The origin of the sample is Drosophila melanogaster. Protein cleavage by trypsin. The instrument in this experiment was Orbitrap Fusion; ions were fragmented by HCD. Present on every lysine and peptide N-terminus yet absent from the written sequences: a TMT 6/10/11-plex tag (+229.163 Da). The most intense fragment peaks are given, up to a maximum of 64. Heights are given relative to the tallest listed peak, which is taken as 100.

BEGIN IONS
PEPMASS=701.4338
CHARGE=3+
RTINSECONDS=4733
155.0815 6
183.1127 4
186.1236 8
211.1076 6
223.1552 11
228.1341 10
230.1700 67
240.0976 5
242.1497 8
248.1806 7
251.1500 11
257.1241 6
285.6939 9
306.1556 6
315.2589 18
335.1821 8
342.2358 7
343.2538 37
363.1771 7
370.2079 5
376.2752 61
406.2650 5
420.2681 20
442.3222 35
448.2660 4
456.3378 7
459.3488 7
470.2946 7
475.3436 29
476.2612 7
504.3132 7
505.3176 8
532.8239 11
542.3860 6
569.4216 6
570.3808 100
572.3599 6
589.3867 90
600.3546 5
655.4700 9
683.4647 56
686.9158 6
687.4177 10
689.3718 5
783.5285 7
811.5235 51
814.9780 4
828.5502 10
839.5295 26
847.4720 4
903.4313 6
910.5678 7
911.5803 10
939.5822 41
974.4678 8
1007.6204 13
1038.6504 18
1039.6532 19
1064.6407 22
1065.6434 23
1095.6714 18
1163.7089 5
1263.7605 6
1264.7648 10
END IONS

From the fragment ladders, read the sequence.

The precursor ion at m/z 701.4338 carries charge 3+, so its neutral mass is 2101.280 Da.

y ions read from the C-terminal end; the starting point is water plus a proton (19.018):
y1 376.2752: +357.2574 = K(+229.16)
y2 475.3436: +99.0684 = V
y3 589.3867: +114.0431 = N
y5 839.5295: +250.1428 = possibly H + L/I (order not shown)
y6 910.5678: +71.0383 = A
y7 1007.6204: +97.0526 = P
y8 1064.6407: +57.0203 = G
y9 1163.7089: +99.0682 = V
The whole peptide (MH+) lies 938.58 above the last y ion, matching an unresolved gap

b-ion series, N-terminus onward, starting at 1.007 (a proton):
b1 343.2538: +342.2465 = L/I with the terminal +229.16
b2 442.3222: +99.0684 = V
b3 570.3808: +128.0586 = Q
b4 683.4647: +113.0839 = L/I
b5 811.5235: +128.0588 = Q
b6 939.5822: +128.0587 = Q
b7 1038.6504: +99.0682 = V
b8 1095.6714: +57.0210 = G
b10 1263.7605: +168.0891 = possibly A + P (order not shown)

Putting the steps together: LVQLQQVGPA{250.1428}NVK. This is not a full sequence. L is written for L/I.

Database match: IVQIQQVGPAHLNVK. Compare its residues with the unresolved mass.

250.1428 Da is HL, whose residues add up to 250.143.
Calculated mass 2101.278 Da; observed 2101.280 Da.

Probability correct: 0.99
What each peak is:
* 570.3808 = b3
* 589.3867 = y3
* 230.1700 = cleaved tag
* 376.2752 = y1
* 683.4647 = b4
* 811.5235 = b5
* 939.5822 = b6
* 343.2538 = b1
* 442.3222 = b2
* 475.3436 = y2
* 839.5295 = y5
* 1065.6434 = y8 M+1
* 1064.6407 = y8
* 420.2681 = y5²⁺
* 1039.6532 = b7 M+1
* 1038.6504 = b7
* 1095.6714 = b8
* 315.2589 = a1
* 1007.6204 = y7
* 251.1500 = internal-HL
* 223.1552 = internal-HL-CO
* 532.8239 = y8²⁺
* 228.1341 = internal-VQ
* 655.4700 = a4
* 242.1497 = internal-QI
* 910.5678 = y6
* 363.1771 = internal-GPAH
* 783.5285 = a5
* 504.3132 = y7²⁺
* 306.1556 = internal-PAH
* 572.3599 = y3-NH3
* 155.0815 = internal-GP
* 1263.7605 = b10
* 257.1241 = internal-QQ
* 542.3860 = a3
* 1163.7089 = y9
* 370.2079 = internal-QIQ